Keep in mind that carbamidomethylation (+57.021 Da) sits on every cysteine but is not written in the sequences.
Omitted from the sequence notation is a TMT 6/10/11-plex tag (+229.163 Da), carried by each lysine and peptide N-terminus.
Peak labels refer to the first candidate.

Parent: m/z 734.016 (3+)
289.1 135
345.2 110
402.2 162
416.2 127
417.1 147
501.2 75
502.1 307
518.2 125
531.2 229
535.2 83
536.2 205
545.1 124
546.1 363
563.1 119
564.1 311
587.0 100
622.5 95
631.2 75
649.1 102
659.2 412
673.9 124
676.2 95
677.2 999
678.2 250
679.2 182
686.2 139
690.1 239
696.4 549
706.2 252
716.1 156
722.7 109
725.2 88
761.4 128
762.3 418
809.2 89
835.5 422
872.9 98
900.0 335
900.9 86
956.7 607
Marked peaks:
289.1	y2
402.2	y3
531.2	y4
809.2	y6
536.2	y8^2+
502.1	b3
686.2	b5
501.2	b7^2+
622.5	b9^2+
696.4	b10^2+
762.3	b11^2+
835.5	b12^2+
900.0	b13^2+
Likeliest peptide: GSQPSWEQDFMFEINR, probability 0.99
Modifications: only the fixed ones
Chemical formula: C95[13C]4H143N24[15N]O30S
Calculated mass: 2199.0258 Da
Bond coverage: 10 of 15
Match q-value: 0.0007
Organism: Mus musculus

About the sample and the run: The origin of the sample is Mus musculus. Protease for the digest: trypsin. MS2 fragmentation method: CID. Expect fragment mass errors of up to 0.5 m/z.